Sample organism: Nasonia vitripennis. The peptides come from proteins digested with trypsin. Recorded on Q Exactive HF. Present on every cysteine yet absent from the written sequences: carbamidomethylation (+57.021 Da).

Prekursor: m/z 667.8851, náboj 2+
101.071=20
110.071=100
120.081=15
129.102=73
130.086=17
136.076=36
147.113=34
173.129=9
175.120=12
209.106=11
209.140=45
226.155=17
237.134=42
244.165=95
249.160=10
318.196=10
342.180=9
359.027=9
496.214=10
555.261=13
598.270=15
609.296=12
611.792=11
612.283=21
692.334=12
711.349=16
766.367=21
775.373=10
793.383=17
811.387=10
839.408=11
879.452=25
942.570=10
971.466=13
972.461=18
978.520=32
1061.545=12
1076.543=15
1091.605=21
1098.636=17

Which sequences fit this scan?
* HVVQNGMIVIPK - 99%

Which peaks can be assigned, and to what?
101.071 [immonium Q], 110.071 [immonium H], 129.102 [y1-H2O], 130.086 [y1-NH3], 147.113 [y1], 209.140 [a2], 226.155 [y2-H2O], 237.134 [b2], 244.165 [y2], 318.196 [b3-H2O], 342.180 [int(VQN)], 766.367 [b7], 879.452 [b8], 978.520 [b9], 1091.605 [b10], 1098.636 [y10]

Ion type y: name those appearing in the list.
y1, y2 and y10.

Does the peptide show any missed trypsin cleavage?
The peptide contains none.